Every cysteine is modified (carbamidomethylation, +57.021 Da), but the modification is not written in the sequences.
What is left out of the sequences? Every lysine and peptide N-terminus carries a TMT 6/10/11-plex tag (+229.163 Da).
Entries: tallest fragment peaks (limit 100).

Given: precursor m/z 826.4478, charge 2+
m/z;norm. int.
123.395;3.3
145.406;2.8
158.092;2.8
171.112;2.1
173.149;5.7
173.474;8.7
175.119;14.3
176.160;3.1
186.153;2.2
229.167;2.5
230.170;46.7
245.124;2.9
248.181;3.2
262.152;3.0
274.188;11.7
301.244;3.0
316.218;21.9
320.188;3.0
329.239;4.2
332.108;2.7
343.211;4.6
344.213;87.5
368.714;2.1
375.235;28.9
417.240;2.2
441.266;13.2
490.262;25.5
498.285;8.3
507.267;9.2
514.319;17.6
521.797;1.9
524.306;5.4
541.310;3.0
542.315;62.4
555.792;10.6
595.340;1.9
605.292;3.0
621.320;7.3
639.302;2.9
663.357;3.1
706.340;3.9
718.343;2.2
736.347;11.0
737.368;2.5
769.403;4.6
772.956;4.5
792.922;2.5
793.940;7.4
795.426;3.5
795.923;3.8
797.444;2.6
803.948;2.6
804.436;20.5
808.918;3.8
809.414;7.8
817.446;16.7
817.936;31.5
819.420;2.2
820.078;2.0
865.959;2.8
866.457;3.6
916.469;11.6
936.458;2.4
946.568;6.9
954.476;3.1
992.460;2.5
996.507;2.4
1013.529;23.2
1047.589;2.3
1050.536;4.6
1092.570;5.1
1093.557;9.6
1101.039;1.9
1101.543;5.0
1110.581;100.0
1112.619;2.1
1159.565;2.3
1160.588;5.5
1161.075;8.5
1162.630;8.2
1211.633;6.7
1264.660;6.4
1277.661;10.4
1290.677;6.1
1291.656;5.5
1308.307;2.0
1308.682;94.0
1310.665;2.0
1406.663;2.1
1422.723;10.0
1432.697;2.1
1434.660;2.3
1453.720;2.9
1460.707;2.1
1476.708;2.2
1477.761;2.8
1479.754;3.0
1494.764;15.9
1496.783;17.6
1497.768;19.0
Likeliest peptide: NPTPPPITDDLSR
Confidence: 0.99
PTMs: only the fixed ones | Matched intensity: 69% | Backbone bonds with an ion: 12 of 12 | Precursor neutral mass: 1650.881 Da
Assigned peaks:
y10: 1110.581
y12: 1308.682
b1: 344.213
b3: 542.315
whole tag: 230.170
parent-NH3(2+): 817.936
y3: 375.235
y4: 490.262
y9: 1013.529
a1: 316.218
a3: 514.319
parent-H2O(2+): 817.446
y1: 175.119
b2: 441.266
y8: 916.469
y10(2+): 555.792
b10: 1277.661
y10-NH3: 1093.557
y9(2+): 507.267
b9: 1162.630
y11: 1211.633
y12-H2O: 1290.677
y12-NH3: 1291.656
b3-H2O: 524.306
y10-H2O: 1092.570
y6: 706.340
y2: 262.152
y5: 605.292
y2-NH3: 245.124
int. PPITDD: 639.302
y1-NH3: 158.092
b12: 1477.761
int. TDD: 332.108
y9-NH3: 996.507
y7: 819.420

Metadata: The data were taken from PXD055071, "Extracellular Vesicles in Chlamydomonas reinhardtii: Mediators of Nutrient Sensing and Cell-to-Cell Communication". Species sampled: Chlamydomonas reinhardtii. Conditions of this sample: material: extracellular vesicles from culture medium. Proteins were cut into peptides with trypsin. Recorded with HCD fragmentation (instrument: Orbitrap Fusion).